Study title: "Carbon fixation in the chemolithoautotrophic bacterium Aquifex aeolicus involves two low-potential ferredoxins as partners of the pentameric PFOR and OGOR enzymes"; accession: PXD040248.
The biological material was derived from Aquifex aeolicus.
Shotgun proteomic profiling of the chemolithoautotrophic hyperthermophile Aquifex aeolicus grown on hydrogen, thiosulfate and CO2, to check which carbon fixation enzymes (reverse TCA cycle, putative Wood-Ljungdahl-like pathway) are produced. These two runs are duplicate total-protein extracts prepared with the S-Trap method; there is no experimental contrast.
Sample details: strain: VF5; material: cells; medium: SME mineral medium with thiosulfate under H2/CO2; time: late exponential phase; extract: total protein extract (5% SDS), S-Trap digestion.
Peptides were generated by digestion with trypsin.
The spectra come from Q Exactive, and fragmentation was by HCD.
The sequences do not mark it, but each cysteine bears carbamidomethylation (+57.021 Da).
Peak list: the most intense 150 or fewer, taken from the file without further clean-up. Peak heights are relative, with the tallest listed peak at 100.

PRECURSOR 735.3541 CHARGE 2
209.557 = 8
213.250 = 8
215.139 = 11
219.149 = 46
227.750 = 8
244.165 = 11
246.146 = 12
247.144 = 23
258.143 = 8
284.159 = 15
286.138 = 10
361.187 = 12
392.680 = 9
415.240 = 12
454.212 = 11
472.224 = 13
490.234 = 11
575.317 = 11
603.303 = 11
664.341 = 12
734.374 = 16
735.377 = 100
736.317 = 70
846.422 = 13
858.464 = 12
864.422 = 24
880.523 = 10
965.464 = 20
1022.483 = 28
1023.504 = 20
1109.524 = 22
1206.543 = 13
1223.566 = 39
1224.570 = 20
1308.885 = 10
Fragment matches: a2 (219.149), b2 (247.144), internal SAV (258.143), b3 (361.187), y6 (664.341), y8 (864.422), y9 (965.464), y10 (1022.483), y11 (1109.524), y12-NH3 (1206.543), y12 (1223.566), y12 M+1 (1224.570)
Candidate: FVNSGTEATMSAVR 90%
Formula: C61H100N18O22S
Bond coverage: 6 of 13
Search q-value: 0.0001
Protein: Glutamate-1-semialdehyde 2,1-aminomutase (hemL, O66998)
Organism: Aquifex aeolicus
Order not fixed by the main ion series: F1-V2, E7-A8, T9-R14